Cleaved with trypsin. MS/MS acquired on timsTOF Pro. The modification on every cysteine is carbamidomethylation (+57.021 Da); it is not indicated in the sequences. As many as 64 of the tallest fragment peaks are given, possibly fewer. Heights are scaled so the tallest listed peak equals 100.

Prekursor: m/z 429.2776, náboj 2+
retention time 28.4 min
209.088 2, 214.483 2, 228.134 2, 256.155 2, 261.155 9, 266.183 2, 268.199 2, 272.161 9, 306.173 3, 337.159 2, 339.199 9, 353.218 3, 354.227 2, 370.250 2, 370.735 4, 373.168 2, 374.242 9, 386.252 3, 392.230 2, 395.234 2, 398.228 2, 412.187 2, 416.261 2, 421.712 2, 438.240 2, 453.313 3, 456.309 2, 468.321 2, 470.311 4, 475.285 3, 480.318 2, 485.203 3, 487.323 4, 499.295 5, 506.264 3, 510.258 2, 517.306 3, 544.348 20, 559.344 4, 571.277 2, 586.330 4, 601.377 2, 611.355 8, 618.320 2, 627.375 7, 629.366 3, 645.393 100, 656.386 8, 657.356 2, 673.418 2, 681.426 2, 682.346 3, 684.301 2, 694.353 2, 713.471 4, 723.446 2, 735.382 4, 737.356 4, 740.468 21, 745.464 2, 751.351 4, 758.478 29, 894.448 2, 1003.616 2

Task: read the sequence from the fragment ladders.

A precursor at m/z 429.2776 with charge 2+ means a neutral mass of 856.541 Da.

Starting from water plus a proton (19.018), the y series reads from the C-terminus:
y2 261.155: +242.137 = a gap that may be E + L/I, or K + N (this step gives no order)
y3 374.242: +113.087 = L/I
y4 487.323: +113.081 = L/I
y5 544.348: +57.025 = G
y6 645.393: +101.045 = T
y7 758.478: +113.085 = L/I
Going from the last y ion to the whole peptide (MH+): 99.07 = V

So far the sequence reads VLTGLL<242.137>, with masses in place of the unread parts. Any L could be I.

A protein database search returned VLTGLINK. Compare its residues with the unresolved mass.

The gap of 242.137 is NK, calculated 242.138.
Total: 856.538 Da calculated, 856.541 Da from the precursor.

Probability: 99%
Peak assignments:
228.134 → internal IN
261.155 → y2
272.161 → internal LTG
353.218 → b4-H2O
370.735 → y7-H2O++
374.242 → y3
487.323 → y4
544.348 → y5
627.375 → y6-H2O
645.393 → y6
740.468 → y7-H2O
758.478 → y7